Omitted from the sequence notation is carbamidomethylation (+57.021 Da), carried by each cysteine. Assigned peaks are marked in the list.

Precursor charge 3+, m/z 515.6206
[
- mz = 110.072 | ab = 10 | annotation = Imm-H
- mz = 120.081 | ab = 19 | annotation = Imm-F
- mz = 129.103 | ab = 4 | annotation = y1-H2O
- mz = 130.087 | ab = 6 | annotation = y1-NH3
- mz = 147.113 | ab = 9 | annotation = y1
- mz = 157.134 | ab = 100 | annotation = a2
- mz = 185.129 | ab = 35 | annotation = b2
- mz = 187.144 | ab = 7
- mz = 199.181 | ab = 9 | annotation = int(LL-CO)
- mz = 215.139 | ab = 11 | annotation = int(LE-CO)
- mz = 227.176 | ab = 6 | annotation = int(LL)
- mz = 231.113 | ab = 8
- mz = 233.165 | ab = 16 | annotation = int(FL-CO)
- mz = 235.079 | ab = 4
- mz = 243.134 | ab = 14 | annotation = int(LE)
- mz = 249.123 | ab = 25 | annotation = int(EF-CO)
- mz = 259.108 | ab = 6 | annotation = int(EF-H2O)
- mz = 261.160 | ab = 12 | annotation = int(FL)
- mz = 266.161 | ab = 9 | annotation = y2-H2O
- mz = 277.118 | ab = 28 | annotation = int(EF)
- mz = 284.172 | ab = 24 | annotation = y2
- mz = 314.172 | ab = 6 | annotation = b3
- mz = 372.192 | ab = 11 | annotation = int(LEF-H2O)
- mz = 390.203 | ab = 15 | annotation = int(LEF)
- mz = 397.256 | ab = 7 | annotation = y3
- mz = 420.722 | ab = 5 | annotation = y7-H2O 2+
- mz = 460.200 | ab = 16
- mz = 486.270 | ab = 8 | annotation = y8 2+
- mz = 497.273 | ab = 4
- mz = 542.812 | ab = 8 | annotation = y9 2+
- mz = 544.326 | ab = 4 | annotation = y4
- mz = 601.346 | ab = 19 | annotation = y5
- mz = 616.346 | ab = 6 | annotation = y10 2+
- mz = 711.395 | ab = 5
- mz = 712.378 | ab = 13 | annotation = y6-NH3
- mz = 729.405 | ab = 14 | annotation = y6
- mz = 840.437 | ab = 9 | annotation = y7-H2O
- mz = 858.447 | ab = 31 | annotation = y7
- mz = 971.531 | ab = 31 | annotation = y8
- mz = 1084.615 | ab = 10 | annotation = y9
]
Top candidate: ALEFLLEQGFIHK (prob. 0.99)
Modifications: none | Calculated mass: 1543.8399 Da | Mass error: +0.1 ppm | Matched intensity: 93% | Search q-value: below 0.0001 | From protein: Zinc uptake transcriptional repressor Zur (zur, A0A6L9JV28) | Residues: 66-78 | Organism: Photorhabdus laumondii | Order not shown by the fragments: A1-L2

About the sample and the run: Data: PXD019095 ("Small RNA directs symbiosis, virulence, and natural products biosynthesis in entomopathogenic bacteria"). The sample material stems from Photorhabdus laumondii. The protease used was trypsin. Spectra from Q Exactive.